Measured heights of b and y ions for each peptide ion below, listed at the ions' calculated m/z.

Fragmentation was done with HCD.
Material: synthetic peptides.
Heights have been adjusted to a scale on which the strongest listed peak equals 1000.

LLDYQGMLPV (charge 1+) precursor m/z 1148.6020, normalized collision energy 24
215.139 = 22 = y2, 328.223 = 12 = y3
342.202 = 7 = b3, 505.266 = 12 = b4
633.324 = 67 = b5, 644.344 = 33 = y6
690.346 = 36 = b6, 807.407 = 11 = y7
821.386 = 547 = b7, 934.470 = 1000 = b8
1031.523 = 21 = b9

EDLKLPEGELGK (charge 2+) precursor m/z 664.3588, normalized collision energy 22
147.113 = 49 = y1, 204.134 = 90 = y2
245.077 = 65 = b2, 317.218 = 116 = y3
358.161 = 108 = b3, 485.782 = 92 = y9(2+)
486.256 = 138 = b4, 503.282 = 94 = y5
542.324 = 1000 = y10(2+), 599.340 = 394 = b5
599.838 = 115 = y11(2+), 632.325 = 83 = y6
729.378 = 775 = y7, 825.435 = 48 = b7
842.462 = 400 = y8, 970.557 = 97 = y9
1011.499 = 72 = b9, 1124.583 = 37 = b10
1181.605 = 51 = b11

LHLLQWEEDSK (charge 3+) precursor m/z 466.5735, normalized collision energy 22
147.113 = 36 = y1, 234.145 = 304 = y2
239.611 = 14 = y4(2+), 251.150 = 175 = b2
303.192 = 321 = b5(2+), 304.132 = 54 = y5(2+)
349.172 = 116 = y3, 364.234 = 332 = b3
396.232 = 161 = b6(2+), 397.172 = 285 = y6(2+)
460.753 = 114 = b7(2+), 461.201 = 25 = y7(2+)
477.318 = 511 = b4, 478.214 = 847 = y4
525.274 = 10 = b8(2+), 574.285 = 32 = y9(2+)
605.377 = 905 = b5, 607.257 = 990 = y5
642.815 = 11 = y10(2+), 791.456 = 267 = b6
793.336 = 1000 = y6, 920.499 = 28 = b7

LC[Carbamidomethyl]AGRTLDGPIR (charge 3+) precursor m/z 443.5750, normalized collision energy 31
175.119 = 112 = y1, 193.132 = 7 = y3(2+)
221.642 = 3 = y4(2+), 274.122 = 68 = b2
288.203 = 9 = y2, 330.168 = 5 = b6(2+)
335.698 = 2 = y6(2+), 345.159 = 4 = b3
385.256 = 19 = y3, 386.222 = 6 = y7(2+)
442.277 = 589 = y4, 464.272 = 10 = y8(2+)
492.783 = 144 = y9(2+), 528.301 = 978 = y10(2+)
557.304 = 70 = y5, 608.317 = 1000 = y11(2+)
659.329 = 13 = b6, 670.388 = 20 = y6
771.436 = 41 = y7, 944.462 = 3 = b9
1041.515 = 10 = b10

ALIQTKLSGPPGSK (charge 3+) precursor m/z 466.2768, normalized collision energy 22
147.113 = 4 = y1, 185.128 = 164 = b2
234.145 = 3 = y2, 243.140 = 10 = y5(2+)
271.650 = 5 = y6(2+), 291.166 = 3 = y3
298.213 = 30 = b3, 315.166 = 14 = y7(2+)
328.211 = 8 = b6(2+), 371.708 = 8 = y8(2+)
384.753 = 8 = b7(2+), 388.219 = 15 = y4
426.271 = 7 = b4, 428.269 = 6 = b8(2+)
435.756 = 14 = y9(2+), 456.779 = 2 = b9(2+)
485.272 = 26 = y5, 486.280 = 96 = y10(2+)
527.319 = 9 = b5, 542.293 = 108 = y6
550.309 = 290 = y11(2+), 606.851 = 1000 = y12(2+)
629.325 = 81 = y7, 655.414 = 19 = b6
663.393 = 58 = y13(2+), 742.409 = 32 = y8
768.498 = 10 = b7, 855.530 = 3 = b8
870.504 = 5 = y9, 912.551 = 3 = b9
971.552 = 15 = y10

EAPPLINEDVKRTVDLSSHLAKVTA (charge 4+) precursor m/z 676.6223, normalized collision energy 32
191.103 = 443 = y2, 201.087 = 417 = b2
370.227 = 214 = y7(2+), 413.743 = 75 = y8(2+)
418.266 = 134 = y4, 489.303 = 209 = y5
513.801 = 289 = y10(2+), 575.672 = 260 = y16(3+)
695.043 = 336 = y19(3+), 732.738 = 411 = y20(3+)
770.432 = 172 = y21(3+), 802.783 = 1000 = y22(3+)
805.439 = 178 = b22(3+), 826.478 = 131 = y8
835.134 = 423 = y23(3+), 839.444 = 147 = b15(2+)
1042.061 = 135 = y19(2+), 1098.603 = 95 = y20(2+)

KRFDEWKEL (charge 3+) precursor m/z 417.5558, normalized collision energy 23
132.102 = 837 = y1, 216.640 = 21 = b3(2+)
261.145 = 65 = y2, 274.153 = 495 = b4(2+)
285.203 = 21 = b2, 288.163 = 68 = y4(2+)
338.674 = 124 = b5(2+), 352.684 = 33 = y5(2+)
389.239 = 447 = y3, 431.714 = 136 = b6(2+)
432.272 = 34 = b3, 483.732 = 48 = y7(2+)
495.761 = 667 = b7(2+), 547.299 = 139 = b4
560.283 = 1000 = b8(2+), 561.783 = 443 = y8(2+)
575.319 = 447 = y4, 676.341 = 142 = b5
704.361 = 255 = y5, 819.388 = 26 = y6
862.421 = 250 = b6, 966.457 = 19 = y7
990.516 = 12 = b7

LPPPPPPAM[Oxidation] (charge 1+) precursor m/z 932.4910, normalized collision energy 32
166.053 = 61 = y1, 211.144 = 46 = b2
237.090 = 17 = y2, 308.197 = 73 = b3
334.143 = 112 = y3, 405.250 = 87 = b4
431.196 = 417 = y4, 502.302 = 34 = b5
528.249 = 1000 = y5, 599.355 = 17 = b6
625.301 = 646 = y6, 722.354 = 547 = y7
819.407 = 139 = y8

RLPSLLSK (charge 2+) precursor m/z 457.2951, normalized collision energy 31
147.113 = 337 = y1, 234.145 = 679 = y2
270.192 = 61 = b2, 340.726 = 15 = b6(2+)
347.229 = 116 = y3, 384.242 = 44 = b7(2+)
454.277 = 207 = b4, 460.313 = 8 = y4
547.345 = 9 = y5, 567.361 = 1000 = b5
644.398 = 74 = y6, 680.445 = 804 = b6
757.482 = 14 = y7, 767.477 = 288 = b7